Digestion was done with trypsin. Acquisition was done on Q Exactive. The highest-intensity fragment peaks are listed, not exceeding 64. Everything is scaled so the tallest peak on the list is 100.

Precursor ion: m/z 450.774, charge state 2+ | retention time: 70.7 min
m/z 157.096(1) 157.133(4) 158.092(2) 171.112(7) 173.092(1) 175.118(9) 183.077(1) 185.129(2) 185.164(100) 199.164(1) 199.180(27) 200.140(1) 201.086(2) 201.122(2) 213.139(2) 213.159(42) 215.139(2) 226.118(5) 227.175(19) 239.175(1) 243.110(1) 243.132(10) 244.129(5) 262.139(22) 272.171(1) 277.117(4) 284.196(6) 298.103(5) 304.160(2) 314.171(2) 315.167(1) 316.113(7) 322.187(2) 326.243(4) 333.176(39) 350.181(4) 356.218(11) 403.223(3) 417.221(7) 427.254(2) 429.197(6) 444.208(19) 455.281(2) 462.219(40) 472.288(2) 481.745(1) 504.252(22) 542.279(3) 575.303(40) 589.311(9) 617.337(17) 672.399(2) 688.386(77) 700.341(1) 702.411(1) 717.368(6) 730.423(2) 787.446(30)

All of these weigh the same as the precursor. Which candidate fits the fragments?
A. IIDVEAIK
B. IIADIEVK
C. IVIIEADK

Result: C, IVIIEADK.

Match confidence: confident, 99%
Fragment annotation:
m/z 173.092: internal-EA-CO
m/z 183.077: internal-EA-H2O
m/z 185.164: a2
m/z 199.180: internal-II-CO
m/z 201.086: internal-EA
m/z 213.159: b2
m/z 215.139: internal-IE-CO
m/z 227.175: internal-II
m/z 243.132: internal-IE
m/z 244.129: y2-H2O
m/z 262.139: y2
m/z 298.103: internal-EAD-H2O
m/z 314.171: internal-IEA
m/z 315.167: y3-H2O
m/z 316.113: internal-EAD
m/z 326.243: b3
m/z 333.176: y3
m/z 356.218: internal-IIE
m/z 427.254: internal-IIEA
m/z 429.197: internal-IEAD
m/z 444.208: y4-H2O
m/z 462.219: y4
m/z 575.303: y5
m/z 688.386: y6